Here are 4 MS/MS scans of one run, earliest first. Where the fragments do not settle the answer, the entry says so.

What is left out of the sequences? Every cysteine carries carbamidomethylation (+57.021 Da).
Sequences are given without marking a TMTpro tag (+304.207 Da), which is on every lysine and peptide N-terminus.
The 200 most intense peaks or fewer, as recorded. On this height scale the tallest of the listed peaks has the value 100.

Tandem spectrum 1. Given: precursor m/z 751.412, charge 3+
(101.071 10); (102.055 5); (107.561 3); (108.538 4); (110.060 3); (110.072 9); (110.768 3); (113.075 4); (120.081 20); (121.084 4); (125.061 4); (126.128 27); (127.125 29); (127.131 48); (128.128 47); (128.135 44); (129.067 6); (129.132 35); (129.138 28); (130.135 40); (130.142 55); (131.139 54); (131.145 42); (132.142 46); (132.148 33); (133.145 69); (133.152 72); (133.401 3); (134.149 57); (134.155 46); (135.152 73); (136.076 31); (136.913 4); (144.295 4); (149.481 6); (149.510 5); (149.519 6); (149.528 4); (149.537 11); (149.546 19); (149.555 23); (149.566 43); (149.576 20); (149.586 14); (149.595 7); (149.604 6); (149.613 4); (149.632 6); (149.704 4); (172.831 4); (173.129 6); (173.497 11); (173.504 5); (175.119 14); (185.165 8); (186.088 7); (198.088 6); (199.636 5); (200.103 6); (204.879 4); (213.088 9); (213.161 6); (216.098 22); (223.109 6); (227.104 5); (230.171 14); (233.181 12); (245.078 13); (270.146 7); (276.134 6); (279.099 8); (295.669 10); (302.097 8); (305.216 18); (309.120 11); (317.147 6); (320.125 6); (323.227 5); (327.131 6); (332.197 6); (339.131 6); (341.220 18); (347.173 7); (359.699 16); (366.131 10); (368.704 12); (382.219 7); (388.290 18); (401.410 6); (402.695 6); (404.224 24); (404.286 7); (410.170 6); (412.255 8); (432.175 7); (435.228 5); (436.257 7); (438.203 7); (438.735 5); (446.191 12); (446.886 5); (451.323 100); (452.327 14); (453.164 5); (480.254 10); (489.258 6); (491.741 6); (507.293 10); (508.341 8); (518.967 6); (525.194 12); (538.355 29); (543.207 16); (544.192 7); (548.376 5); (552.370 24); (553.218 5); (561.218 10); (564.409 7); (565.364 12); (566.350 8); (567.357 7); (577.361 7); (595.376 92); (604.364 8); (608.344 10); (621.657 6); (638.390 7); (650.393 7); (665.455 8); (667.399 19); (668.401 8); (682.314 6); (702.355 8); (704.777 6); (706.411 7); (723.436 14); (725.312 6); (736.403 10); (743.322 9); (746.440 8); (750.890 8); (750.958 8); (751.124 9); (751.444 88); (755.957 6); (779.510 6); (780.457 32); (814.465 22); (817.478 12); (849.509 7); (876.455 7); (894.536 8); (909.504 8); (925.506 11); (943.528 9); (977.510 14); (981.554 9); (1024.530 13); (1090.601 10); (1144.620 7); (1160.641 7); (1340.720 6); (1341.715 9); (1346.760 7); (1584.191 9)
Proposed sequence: MATQASTLYSN(deam)NITK (0.75); alternatively MATQASTLYSNN(deam)ITK (0.20)
The fragments leave the site open.
Assigned peaks (top candidate): 451.32 = y1; 135.15 = reporter ion; 133.15 = reporter ion; 133.15 = reporter ion; 134.15 = reporter ion; 130.14 = reporter ion; 131.14 = reporter ion; 127.13 = reporter ion; 128.13 = reporter ion; 132.14 = reporter ion; 134.16 = reporter ion; 128.14 = reporter ion; 131.15 = reporter ion; 130.14 = reporter ion; 129.13 = reporter ion; 132.15 = reporter ion; 136.08 = imm. Y; 127.13 = reporter ion; 129.14 = reporter ion; 126.13 = reporter ion; 552.37 = y2; 305.22 = tag ion; 452.33 = y1 isotope; 977.51 = b7-H2O; 507.29 = b2; 1090.60 = b8-H2O; 736.40 = b4; 608.34 = b3; 101.07 = imm. Q; 366.13 = int YSN(deam); 1341.72 = y9-NH3; 981.55 = y6; 665.46 = y3; 1144.62 = y7; 436.26 = b1; 876.46 = b6-H2O

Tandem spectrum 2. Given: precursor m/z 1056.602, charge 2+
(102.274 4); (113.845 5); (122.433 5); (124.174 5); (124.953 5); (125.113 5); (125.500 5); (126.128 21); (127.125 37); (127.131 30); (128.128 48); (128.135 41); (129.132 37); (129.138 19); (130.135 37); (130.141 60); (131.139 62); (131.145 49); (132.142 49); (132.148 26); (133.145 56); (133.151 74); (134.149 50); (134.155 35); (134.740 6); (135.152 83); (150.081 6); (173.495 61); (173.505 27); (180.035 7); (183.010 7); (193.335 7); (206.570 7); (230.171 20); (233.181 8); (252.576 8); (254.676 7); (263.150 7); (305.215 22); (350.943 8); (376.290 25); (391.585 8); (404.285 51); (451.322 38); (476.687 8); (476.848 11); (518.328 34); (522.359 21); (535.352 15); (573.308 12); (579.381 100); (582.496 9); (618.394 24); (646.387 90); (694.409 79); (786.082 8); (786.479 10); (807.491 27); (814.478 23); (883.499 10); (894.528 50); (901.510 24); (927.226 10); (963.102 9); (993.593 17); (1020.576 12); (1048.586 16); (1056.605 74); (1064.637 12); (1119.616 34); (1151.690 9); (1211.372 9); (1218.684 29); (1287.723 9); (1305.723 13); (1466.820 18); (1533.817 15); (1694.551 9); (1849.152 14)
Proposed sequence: VNQPASFAVSLN(deam)GAK (0.99)
Assigned peaks: 579.38 = y3; 646.39 = b3; 135.15 = reporter ion; 694.41 = y4; 133.15 = reporter ion; 1056.61 = parent^2+; 131.14 = reporter ion; 130.14 = reporter ion; 133.15 = reporter ion; 404.29 = b1; 134.15 = reporter ion; 894.53 = y6; 132.14 = reporter ion; 131.15 = reporter ion; 128.13 = reporter ion; 128.14 = reporter ion; 451.32 = y1; 130.14 = reporter ion; 127.13 = reporter ion; 129.13 = reporter ion; 134.16 = reporter ion; 518.33 = b2; 1119.62 = b8; 127.13 = reporter ion; 1218.68 = b9; 807.49 = y5; 132.15 = reporter ion; 376.29 = a1; 901.51 = b6; 618.39 = a3; 814.48 = b5; 305.22 = tag ion; 126.13 = reporter ion; 522.36 = y2; 129.14 = reporter ion; 1466.82 = y12; 993.59 = y7; 1048.59 = b7; 1533.82 = b12; 1305.72 = b10; 1064.64 = y8; 573.31 = int PASFAV; 786.48 = a5; 883.50 = b6-H2O

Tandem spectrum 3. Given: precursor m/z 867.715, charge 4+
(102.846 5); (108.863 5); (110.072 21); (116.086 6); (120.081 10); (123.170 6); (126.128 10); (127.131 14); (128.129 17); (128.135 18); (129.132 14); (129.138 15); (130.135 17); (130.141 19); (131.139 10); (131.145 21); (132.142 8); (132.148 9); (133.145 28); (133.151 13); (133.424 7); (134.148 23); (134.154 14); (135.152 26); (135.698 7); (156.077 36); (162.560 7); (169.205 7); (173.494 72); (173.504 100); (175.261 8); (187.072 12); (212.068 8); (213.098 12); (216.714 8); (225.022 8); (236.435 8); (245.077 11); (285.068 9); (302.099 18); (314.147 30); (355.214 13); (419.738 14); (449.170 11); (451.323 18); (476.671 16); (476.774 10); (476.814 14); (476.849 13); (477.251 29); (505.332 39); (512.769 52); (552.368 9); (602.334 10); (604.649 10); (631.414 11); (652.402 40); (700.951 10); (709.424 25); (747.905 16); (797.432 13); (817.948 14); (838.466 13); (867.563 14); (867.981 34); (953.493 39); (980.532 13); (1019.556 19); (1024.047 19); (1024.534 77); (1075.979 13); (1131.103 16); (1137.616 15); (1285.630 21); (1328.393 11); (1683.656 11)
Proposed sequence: SIFGEDALANVSIEKPVHQGPDAAVTGH (0.90)
Assigned peaks: 1024.53 = b7; 652.40 = b3; 505.33 = b2; 953.49 = b6; 156.08 = y1; 314.15 = y3; 133.15 = reporter ion; 135.15 = reporter ion; 709.42 = b4; 134.15 = reporter ion; 131.15 = reporter ion; 1285.63 = y13; 110.07 = imm. H; 130.14 = reporter ion; 1024.05 = y17^2+; 302.10 = int GED; 128.14 = reporter ion; 128.13 = reporter ion; 130.14 = reporter ion; 1137.62 = b8; 129.14 = reporter ion; 129.13 = reporter ion; 127.13 = reporter ion; 134.15 = reporter ion; 980.53 = y16^2+; 838.47 = b5; 133.15 = reporter ion; 213.10 = y2; 449.17 = int FGED; 120.08 = imm. F; 131.14 = reporter ion; 126.13 = reporter ion; 132.15 = reporter ion; 132.14 = reporter ion

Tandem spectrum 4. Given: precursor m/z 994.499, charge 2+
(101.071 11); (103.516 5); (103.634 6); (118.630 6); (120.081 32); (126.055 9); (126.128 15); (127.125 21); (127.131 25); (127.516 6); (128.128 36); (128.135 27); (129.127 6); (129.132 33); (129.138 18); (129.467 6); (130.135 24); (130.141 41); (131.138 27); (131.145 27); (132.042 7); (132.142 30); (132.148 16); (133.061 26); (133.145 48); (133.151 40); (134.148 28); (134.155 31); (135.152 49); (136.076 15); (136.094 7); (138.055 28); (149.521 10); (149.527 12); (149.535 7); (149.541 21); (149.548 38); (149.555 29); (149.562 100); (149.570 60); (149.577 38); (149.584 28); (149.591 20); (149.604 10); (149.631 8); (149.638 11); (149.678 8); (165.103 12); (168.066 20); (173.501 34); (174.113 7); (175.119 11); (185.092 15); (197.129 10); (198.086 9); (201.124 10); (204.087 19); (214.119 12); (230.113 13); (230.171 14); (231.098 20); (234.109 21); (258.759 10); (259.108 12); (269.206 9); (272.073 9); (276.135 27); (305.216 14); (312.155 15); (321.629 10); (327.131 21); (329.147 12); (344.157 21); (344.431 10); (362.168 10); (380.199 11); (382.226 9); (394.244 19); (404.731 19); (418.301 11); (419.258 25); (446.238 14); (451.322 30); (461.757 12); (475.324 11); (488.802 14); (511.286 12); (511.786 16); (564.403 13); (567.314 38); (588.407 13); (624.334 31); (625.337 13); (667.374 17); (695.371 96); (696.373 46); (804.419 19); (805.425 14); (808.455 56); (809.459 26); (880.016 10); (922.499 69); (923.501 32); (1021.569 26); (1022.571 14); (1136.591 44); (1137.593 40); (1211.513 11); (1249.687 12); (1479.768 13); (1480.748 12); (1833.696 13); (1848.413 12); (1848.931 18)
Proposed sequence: FDGALNVDLTEFQTN (0.99)
Assigned peaks: 695.37 = b4; 922.50 = b6; 808.46 = b5; 135.15 = reporter ion; 133.15 = reporter ion; 696.37 = b4 isotope; 1136.59 = b8; 130.14 = reporter ion; 133.15 = reporter ion; 1137.59 = b8 isotope; 567.31 = b2; 128.13 = reporter ion; 129.13 = reporter ion; 923.50 = b6 isotope; 120.08 = imm. F; 624.33 = b3; 134.16 = reporter ion; 132.14 = reporter ion; 134.15 = reporter ion; 128.14 = reporter ion; 131.15 = reporter ion; 131.14 = reporter ion; 809.46 = b5 isotope; 1021.57 = b7; 127.13 = reporter ion; 130.14 = reporter ion; 234.11 = y2; 127.13 = reporter ion; 344.16 = y3-H2O; 129.14 = reporter ion; 667.37 = a4; 132.15 = reporter ion; 126.13 = reporter ion; 1022.57 = b7 isotope; 305.22 = tag ion; 625.34 = b3 isotope; 1479.77 = b11; 1249.69 = b9; 329.15 = int NVD; 101.07 = imm. Q; 362.17 = y3; 129.13 = reporter ion

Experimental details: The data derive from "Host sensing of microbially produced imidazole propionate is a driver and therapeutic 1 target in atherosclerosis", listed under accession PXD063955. Sample origin: Mus musculus. The study tests whether the microbial metabolite imidazole propionate (ImP) drives atherosclerosis through the imidazoline-1 receptor in myeloid cells. Mouse bone marrow-derived macrophages and embryonic fibroblasts were treated in vitro with or without ImP (10 µM), with or without the receptor antagonist AGN192403, for 3 h, then analysed by proteomics and phosphoproteomics. Protein cleavage by trypsin. The instrument was Orbitrap Fusion, and the fragmentation method was HCD.